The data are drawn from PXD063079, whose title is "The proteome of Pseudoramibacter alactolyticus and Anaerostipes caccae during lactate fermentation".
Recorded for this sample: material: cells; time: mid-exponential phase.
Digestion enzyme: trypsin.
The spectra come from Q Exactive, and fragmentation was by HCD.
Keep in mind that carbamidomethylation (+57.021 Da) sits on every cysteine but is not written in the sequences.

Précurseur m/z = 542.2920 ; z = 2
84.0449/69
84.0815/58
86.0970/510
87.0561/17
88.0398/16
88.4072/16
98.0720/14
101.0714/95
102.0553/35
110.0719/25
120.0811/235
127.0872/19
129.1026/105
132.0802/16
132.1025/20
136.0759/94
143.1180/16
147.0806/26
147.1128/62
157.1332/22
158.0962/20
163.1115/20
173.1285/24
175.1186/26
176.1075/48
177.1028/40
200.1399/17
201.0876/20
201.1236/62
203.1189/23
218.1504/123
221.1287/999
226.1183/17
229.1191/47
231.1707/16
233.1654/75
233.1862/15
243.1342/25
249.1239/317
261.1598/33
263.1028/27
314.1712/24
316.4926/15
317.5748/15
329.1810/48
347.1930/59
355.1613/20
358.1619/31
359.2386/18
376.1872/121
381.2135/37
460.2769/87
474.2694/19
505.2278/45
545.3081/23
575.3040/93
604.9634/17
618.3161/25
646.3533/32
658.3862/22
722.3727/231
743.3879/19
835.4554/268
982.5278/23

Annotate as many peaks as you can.
147.1128: y1 | 218.1504: y2 | 347.1930: y3 | 460.2769: y4 | 575.3040: y5 | 722.3727: y6 | 835.4554: y7 | 982.5278: y8 | 249.1239: b2 | 129.1026: y1-18 | 200.1399: y2-18 | 201.1236: y2-17 | 329.1810: y3-18 | 221.1287: a2 | 201.0876: internal-EA | 229.1191: internal-DL | 233.1654: internal-FL-28 | 243.1342: internal-LE | 261.1598: internal-FL | 263.1028: internal-FD | 314.1712: internal-LEA | 358.1619: internal-DLE | 376.1872: internal-LFD | 505.2278: internal-FDLE | 84.0449: Imm-E-18 | 84.0815: Imm-K-17 | 86.0970: Imm-L/I | 88.0398: Imm-D | 102.0553: Imm-E | 120.0811: Imm-F

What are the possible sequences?
TFLFDLEAK
Chance of being right: 0.99

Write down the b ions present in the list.
b2.

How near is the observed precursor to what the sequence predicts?
A theoretical m/z of 542.2897 puts the error at +4.3 ppm.

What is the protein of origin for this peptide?
Transcriptional regulator, BlaI/MecI/CopY family (ANACAC_00473, B0MA98, Anaerostipes caccae), residues 49 to 57.

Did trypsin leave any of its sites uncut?
None were missed.